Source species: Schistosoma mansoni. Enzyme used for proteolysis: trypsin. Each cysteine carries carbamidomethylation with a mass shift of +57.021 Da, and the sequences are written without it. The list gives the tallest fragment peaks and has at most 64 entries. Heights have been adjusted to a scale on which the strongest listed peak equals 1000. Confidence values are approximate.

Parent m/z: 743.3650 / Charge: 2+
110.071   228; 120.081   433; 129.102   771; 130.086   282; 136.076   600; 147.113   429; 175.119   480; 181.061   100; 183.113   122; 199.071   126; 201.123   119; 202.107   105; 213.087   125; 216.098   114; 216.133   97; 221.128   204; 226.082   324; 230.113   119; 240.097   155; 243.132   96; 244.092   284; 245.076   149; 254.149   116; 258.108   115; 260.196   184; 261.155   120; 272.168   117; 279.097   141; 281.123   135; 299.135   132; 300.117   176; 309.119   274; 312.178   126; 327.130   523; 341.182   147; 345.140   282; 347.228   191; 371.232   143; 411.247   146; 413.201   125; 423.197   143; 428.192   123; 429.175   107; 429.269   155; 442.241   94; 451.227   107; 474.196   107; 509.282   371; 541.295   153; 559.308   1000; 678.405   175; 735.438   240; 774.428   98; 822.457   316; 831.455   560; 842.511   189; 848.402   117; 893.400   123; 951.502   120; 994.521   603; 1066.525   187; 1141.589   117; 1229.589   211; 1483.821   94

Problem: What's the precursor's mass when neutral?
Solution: First m/z − 1.00728, then × 2: 1484.715 Da.

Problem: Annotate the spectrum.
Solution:
y1	147.11
y2	260.20
y3	347.23
y5	559.31
y7	774.43
y8	831.46
y9	994.52
y10	1141.59
b2	244.09
b3	345.14
y1-H2O	129.10
y1-NH3	130.09
y5-H2O	541.30
b2-H2O	226.08
b3-H2O	327.13
b4-H2O	474.20
a2	216.10
internal SL-H2O	183.11
internal SL	201.12
internal PD	213.09
internal SK	216.13
internal PDS	300.12
internal KPD	341.18
internal PDSL	413.20
immonium F	120.08
immonium Y	136.08

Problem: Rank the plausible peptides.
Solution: ENTFYGSKPDSLK
Confidence in the match: very high